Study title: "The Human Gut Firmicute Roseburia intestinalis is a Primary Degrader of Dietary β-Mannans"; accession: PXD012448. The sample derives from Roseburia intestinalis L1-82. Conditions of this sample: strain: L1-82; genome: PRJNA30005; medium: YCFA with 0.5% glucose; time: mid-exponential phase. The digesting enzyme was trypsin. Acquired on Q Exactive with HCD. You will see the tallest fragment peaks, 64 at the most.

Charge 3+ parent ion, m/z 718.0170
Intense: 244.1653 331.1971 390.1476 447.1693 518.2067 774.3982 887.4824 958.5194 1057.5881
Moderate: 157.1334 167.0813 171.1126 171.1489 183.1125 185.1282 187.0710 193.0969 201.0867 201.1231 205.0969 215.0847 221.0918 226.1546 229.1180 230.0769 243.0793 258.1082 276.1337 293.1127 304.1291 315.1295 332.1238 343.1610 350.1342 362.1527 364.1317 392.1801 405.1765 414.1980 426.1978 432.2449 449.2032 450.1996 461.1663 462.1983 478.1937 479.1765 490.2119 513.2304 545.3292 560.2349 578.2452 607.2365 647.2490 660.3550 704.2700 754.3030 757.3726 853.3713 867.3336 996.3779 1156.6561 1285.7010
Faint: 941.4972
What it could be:
#1 (pyro)-QMFGAEGYEVVAINDLTSPK [very high]
Modifications: cyclisation to pyroglutamate on the N-terminus | Molecular formula: C96H146N22O32S | Calculated monoisotopic mass: 2151.0194 Da | Bond coverage: 17 of 19 | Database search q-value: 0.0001 | From protein: Glyceraldehyde-3-phosphate dehydrogenase (gap, C7GDN3) | Location: 20-39 | Protein's organism: Roseburia intestinalis
Explained peaks: 244.17 = y2 +PK; 331.20 = y3 +S; 432.24 = y4 +T; 545.33 = y5 +L; 660.36 = y6 +D; 774.40 = y7 +N; 887.48 = y8 +I; 958.52 = y9 +A; 1057.59 = y10 +V; 1156.66 = y11 +V; 1285.70 = y12 +E; 243.08 = b2 +(pyro)-QM; 390.15 = b3 +F; 447.17 = b4 +G; 518.21 = b5 +A; 647.25 = b6 +E; 704.27 = b7 +G; 867.33 = b8 +Y; 996.38 = b9 +E; 226.15 = y2-18; 757.37 = y7-17; 941.50 = y9-17; 215.08 = a2; 362.15 = a3; 490.21 = a5; 157.13 = AI-28 internal; 171.11 = VA internal; 185.13 = AI internal; 187.07 = EG internal; 193.10 = GY-28 internal; 201.09 = AE internal; 201.12 = EV-28 internal; 205.10 = FG internal; 221.09 = GY internal; 229.12 = EV internal; 230.08 = ND internal; 258.11 = GAE internal; 276.13 = FGA internal; 293.11 = YE internal; 315.13 = GAEG internal; 332.12 = EGY-18 internal; 343.16 = IND internal; 350.13 = EGY internal; 392.18 = YEV internal; 405.18 = FGAE internal; 414.20 = AIND internal; 449.20 = GYEV internal; 479.18 = EGYE internal